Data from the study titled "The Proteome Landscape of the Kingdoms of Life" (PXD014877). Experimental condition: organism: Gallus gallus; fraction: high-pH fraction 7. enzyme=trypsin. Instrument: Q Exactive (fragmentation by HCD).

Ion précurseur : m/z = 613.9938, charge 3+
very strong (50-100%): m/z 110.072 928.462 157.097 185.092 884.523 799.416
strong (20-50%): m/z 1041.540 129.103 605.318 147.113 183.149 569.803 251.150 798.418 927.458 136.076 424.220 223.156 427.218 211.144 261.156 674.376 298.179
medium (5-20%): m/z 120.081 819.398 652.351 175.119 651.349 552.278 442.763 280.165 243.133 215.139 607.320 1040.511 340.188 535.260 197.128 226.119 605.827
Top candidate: HLEINPDHPIVE[+57.0215]TLR (very low)
Assignments: 110.072 immonium H, 175.119 y1, 223.156 a2, 251.150 b2, 442.763 y7(2+), 607.320 b5, 674.376 y5, 819.398 b7, 884.523 y7